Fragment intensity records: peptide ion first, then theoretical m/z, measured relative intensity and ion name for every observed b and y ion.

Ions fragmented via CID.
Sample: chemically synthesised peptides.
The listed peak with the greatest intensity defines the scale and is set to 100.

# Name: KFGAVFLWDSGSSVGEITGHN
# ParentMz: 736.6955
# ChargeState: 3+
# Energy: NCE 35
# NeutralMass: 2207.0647
      m/z   rel_int       Ion
  252.152       1.5      b5^2
  270.120       4.4        y2
  271.140       1.3      y5^2
  276.171       1.9        b2
  327.141      19.7        y3
  333.192       0.8        b3
  364.172       0.8      y7^2
  382.229       1.7      b7^2
  404.229       2.4        b4
  413.706       2.9      y8^2
  428.189      26.5        y4
  457.222       4.2      y9^2
  475.268       3.7      b8^2
  500.738       3.6     y10^2
  503.298      11.9        b5
  529.249       2.8     y11^2
  532.782       2.0      b9^2
  541.273      21.9        y5
  572.765       5.2     y12^2
  576.298       4.5     b10^2
  604.809       6.2     b11^2
  630.279       8.7     y13^2
  648.325      11.6     b12^2
  650.366      13.5        b6
  670.315      26.3        y6
  723.318      23.4     y14^2
  727.337     100.0        y7
  741.375       3.3     b14^2
  763.450      18.4        b7
  769.886      14.2     b15^2
  779.860       6.3     y15^2
  826.405      24.6        y8
  834.407      34.2     b16^2
  853.394      10.0     y16^2
  890.949      47.3     b17^2
  913.437      15.1        y9
  941.473      69.4     b18^2
  949.529      11.3        b8
  966.958       7.9     y19^2
  969.983       5.0     b19^2
 1000.469       7.5       y10
 1038.513      50.2     b20^2
 1040.492      22.6     y20^2
 1057.491       4.6       y11
 1064.556       6.6        b9
 1144.523       3.0       y12
 1151.588       2.8       b10
 1208.610       3.7       b11
 1259.550       3.1       y13
 1295.642       4.5       b12
 1382.674       1.9       b13
 1445.629       0.3       y14
 1481.742       0.4       b14
 1538.764       0.2       b15
 1705.782       0.1       y16

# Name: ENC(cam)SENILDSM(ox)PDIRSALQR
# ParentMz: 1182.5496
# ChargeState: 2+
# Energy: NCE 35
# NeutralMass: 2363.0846
      m/z   rel_int       Ion
  404.123       0.5        b3
  416.262       0.6        y3
  487.299       1.8        y4
  491.155       1.9        b4
  574.331       5.3        y5
  620.198       1.3        b5
  645.335      18.9     y11^2
  702.849       1.5     y12^2
  730.432       1.3        y6
  734.241       1.3        b6
  759.391       0.4     y13^2
  843.516     100.0        y7
  847.325       9.8        b7
  872.954      13.7     y15^2
  939.404       0.3     b16^2
  958.543       0.7        y8
  960.409       4.4        b8
  974.922       0.3     b17^2
  980.991       1.3     y17^2
 1031.464       0.5     b18^2
 1055.596       6.0        y9
 1061.007       2.2     y18^2
 1075.436      27.1        b9
 1162.468       3.4       b10
 1202.631       0.4       y10
 1289.663      67.3       y11
 1309.504       4.5       b11
 1404.690       2.1       y12
 1517.774       1.3       y13
 1521.583       9.8       b13
 1634.667       0.1       b14
 1744.901       0.2       y15
 1877.800       0.1       b16

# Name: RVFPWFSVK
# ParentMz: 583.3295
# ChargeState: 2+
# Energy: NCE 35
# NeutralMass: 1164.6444
      m/z   rel_int       Ion
  246.181      17.7        y2
  250.653       2.2      b4^2
  256.177       4.7        b2
  333.213      30.6        y3
  343.692      11.7      b5^2
  382.211       0.1      y6^2
  403.245      55.5        b3
  417.227      11.1      b6^2
  460.742      16.7      b7^2
  480.282      23.5        y4
  500.298      18.0        b4
  505.279       1.5      y8^2
  510.277       3.7      b8^2
  666.361       4.7        y5
  686.377      78.1        b5
  763.414      32.7        y6
  833.446      70.0        b6
  910.482      13.1        y7
  920.478      83.8        b7
 1009.551      13.4        y8
 1019.546     100.0        b8

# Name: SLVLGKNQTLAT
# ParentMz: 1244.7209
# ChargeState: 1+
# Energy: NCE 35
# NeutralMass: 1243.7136
      m/z   rel_int       Ion
  405.234       0.8        y4
  413.276       2.5        b4
  470.297       2.9        b5
  533.293       0.8        y5
  598.392       7.3        b6
  647.336       0.9        y6
  712.435       9.7        b7
  775.431       5.7        y7
  832.452      15.4        y8
  840.494      14.3        b8
  941.541      12.7        b9
  945.536      17.8        y9
 1044.605       9.6       y10
 1054.625      46.4       b10
 1125.663     100.0       b11
 1157.689       0.4       y11

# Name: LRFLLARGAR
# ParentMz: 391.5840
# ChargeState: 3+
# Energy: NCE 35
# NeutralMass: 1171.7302
      m/z   rel_int       Ion
  152.092       0.8      y3^2
  175.119      35.9        y1
  209.134       1.8      b3^2
  230.143       2.2      y4^2
  246.156       2.1        y2
  265.662       9.7      y5^2
  265.676       9.7      b4^2
  270.192      13.1        b2
  303.178      31.5        y3
  322.204      12.8      y6^2
  322.218      12.8      b5^2
  357.737       3.4      b6^2
  378.746      26.6      y7^2
  417.261       6.3        b3
  435.787      24.4      b7^2
  452.280     100.0      y8^2
  459.279       6.8        y4
  464.298      10.7      b8^2
  499.817      16.3      b9^2
  530.316      42.5        y5
  530.330      42.5      y9^2
  530.345      42.5        b4
  643.400      14.2        y6
  643.429      14.2        b5
  714.466       3.7        b6
  756.484       0.6        y7
  903.552       0.8        y8

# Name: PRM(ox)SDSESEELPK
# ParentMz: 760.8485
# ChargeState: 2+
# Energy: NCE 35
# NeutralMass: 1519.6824
      m/z   rel_int       Ion
  244.166      23.4        y2
  254.161       1.9        b2
  345.647       0.9      b6^2
  357.250      11.5        y3
  401.197       1.7        b3
  410.169       2.0      b7^2
  416.208       0.4      y7^2
  453.685       1.7      b8^2
  486.292      12.1        y4
  488.229       1.2        b4
  517.238       1.8      y9^2
  518.206       4.2      b9^2
  582.727      20.5     b10^2
  603.255      35.9        b5
  615.335       5.1        y5
  634.272       0.8     y11^2
  639.269      14.2     b11^2
  687.796      13.3     b12^2
  690.288       1.7        b6
  702.367      15.1        y6
  712.322       4.3     y12^2
  819.330      10.8        b7
  831.409       1.3        y7
  906.362       2.3        b8
  918.441      47.2        y8
 1033.468       1.8        y9
 1035.405      13.9        b9
 1120.500       1.4       y10
 1164.447      28.5       b10
 1267.536       3.8       y11
 1277.531     100.0       b11
 1374.584       0.2       b12